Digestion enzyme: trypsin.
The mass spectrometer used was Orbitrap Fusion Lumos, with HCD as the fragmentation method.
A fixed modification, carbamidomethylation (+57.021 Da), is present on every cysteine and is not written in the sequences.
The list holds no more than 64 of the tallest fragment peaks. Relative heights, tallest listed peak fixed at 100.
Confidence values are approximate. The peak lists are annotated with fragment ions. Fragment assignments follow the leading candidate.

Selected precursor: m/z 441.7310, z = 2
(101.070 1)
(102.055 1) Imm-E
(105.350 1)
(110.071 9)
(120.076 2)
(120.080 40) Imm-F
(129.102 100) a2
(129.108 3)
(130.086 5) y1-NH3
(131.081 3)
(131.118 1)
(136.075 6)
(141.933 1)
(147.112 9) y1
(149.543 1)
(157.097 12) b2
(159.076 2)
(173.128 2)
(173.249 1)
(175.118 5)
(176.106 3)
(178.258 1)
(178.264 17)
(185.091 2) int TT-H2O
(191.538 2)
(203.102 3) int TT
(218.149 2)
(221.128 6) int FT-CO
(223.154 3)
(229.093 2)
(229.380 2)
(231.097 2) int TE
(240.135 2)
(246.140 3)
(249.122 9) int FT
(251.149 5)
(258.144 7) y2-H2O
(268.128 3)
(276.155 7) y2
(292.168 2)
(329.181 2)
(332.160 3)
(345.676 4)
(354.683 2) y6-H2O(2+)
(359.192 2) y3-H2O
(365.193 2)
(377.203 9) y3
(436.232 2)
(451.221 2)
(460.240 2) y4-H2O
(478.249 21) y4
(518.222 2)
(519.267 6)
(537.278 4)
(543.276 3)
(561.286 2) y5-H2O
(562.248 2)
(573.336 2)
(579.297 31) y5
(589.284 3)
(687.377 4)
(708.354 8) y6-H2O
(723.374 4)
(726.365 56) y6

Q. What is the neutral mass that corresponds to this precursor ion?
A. Take the m/z, subtract 1.00728, multiply what remains by 2, and you get 881.447 Da.

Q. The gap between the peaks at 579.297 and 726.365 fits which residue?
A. Observed 147.068, residue mass 147.068, matched to phenylalanine (F).

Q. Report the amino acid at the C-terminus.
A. K = lysine.

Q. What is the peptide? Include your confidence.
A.
- GVFTTTEK	high

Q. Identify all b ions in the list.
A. b2.

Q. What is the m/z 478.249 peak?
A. Ion: y4. m/z: 478.249. Corresponds to the last 4 residues (TTEK), charge 1+.

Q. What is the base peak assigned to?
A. The signal at m/z 129.102 corresponds to a2, namely the first 2 residues (GV), charge 1+, minus CO.